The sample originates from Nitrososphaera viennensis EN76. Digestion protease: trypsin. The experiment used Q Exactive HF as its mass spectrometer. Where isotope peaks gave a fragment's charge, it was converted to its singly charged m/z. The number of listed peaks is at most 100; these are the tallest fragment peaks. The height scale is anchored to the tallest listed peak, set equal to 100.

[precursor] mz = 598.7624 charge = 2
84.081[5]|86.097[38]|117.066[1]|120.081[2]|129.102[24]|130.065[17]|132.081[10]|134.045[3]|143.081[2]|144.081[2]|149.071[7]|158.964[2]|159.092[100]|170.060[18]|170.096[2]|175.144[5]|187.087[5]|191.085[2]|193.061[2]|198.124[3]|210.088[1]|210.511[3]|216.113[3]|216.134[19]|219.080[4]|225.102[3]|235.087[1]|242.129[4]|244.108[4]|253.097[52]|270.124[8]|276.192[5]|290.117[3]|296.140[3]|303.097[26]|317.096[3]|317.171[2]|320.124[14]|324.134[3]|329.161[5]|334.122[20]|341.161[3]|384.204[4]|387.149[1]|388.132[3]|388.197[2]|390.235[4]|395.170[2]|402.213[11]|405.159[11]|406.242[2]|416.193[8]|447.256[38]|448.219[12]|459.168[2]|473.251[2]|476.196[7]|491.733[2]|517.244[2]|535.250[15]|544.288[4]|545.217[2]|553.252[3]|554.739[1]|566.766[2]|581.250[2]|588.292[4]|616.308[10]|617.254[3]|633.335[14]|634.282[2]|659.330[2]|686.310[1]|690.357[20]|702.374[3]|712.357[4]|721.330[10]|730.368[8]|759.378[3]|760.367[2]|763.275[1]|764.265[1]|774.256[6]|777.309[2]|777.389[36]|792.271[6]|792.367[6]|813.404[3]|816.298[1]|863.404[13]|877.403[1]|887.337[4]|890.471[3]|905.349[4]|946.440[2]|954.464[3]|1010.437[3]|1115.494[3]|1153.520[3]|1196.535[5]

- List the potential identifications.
  1. WM(+15.99)AAWSKWD (confidence 99%)

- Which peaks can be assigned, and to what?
  - 84.081: immonium K-NH3
- 134.045: y1
- 159.092: immonium W
- 270.124: b2-CH4SO
- 290.117: int(M(+15.99)AA)
- 320.124: y2
- 329.161: int(AAW)
- 334.122: b2
- 341.161: b3-CH4SO
- 384.204: int(WSK-H2O)
- 387.149: b3-H2O
- 402.213: int(WSK)
- 405.159: b3
- 416.193: int(AAWS)
- 448.219: y3
- 473.251: int(AWSK)
- 476.196: b4
- 517.244: y4-H2O
- 535.250: y4
- 566.766: p-CH4SO^2
- 588.292: int(WSKW)
- 721.330: y5
- 792.367: y6
- 813.404: b7-CH4SO
- 863.404: y7
- 877.403: b7
- 946.440: y8-CH4SO
- 1010.437: y8

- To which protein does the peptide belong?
  Ammonia-monooxygenase subunit A (amoA, F4N9Y5), residues 208 to 216.

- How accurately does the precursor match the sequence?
  The m/z calculates to 598.7633, so the error is -1.5 ppm.